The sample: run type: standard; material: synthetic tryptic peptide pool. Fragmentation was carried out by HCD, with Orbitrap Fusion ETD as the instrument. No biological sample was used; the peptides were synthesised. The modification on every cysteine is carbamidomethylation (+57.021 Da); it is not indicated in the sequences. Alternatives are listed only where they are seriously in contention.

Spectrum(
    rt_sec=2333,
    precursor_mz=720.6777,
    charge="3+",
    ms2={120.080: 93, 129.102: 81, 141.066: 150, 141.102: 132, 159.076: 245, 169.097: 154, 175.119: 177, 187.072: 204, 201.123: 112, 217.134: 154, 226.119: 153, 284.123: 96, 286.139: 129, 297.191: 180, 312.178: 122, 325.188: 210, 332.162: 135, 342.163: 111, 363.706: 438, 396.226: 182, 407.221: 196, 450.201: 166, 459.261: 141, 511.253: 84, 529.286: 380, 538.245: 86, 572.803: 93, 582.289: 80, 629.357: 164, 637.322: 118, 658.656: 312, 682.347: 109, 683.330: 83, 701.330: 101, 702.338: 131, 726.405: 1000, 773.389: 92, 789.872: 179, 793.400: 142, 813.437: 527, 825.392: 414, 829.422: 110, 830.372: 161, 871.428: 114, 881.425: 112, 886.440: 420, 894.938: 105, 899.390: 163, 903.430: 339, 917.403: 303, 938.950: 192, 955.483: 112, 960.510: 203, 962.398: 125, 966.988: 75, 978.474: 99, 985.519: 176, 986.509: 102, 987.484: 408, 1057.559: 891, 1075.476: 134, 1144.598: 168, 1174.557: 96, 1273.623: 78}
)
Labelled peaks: 120.080 = Imm-F | 141.102 = internal PA-CO | 159.076 = a2 | 169.097 = internal PA | 175.119 = y1 | 187.072 = b2 | 226.119 = internal PAG | 284.123 = b3 | 312.178 = y2 | 325.188 = internal PAGV | 332.162 = internal SPF | 363.706 = y6++ | 396.226 = internal PAGVA | 407.221 = y7++ | 511.253 = b6 | 529.286 = y9++ | 572.803 = y10++ | 582.289 = b7 | 629.357 = y5 | 637.322 = y11++ | 658.656 = y19+++ | 726.405 = y6 | 789.872 = y14++ | 793.400 = y15-CH4SO++ | 813.437 = y7 | 825.392 = y15++ | 871.428 = y17-CH4SO++ | 903.430 = y17++ | 938.950 = y18++ | 955.483 = y19-CH4SO++ | 960.510 = y8 | 978.474 = y19-H2O++ | 987.484 = y19++ | 1057.559 = y9 | 1144.598 = y10 | 1273.623 = y11
Likeliest peptide: GEPAGVAGTM[+15.9949]ESPFSPGLFHR 0.99
Molecular formula: C95H142N26O30S
Precursor error: +0.3 ppm
Backbone bonds with an ion: 14 of 20
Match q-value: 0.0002
Residues the ladder does not order: G1-E2, G5-V6, G8-M10, G17-F19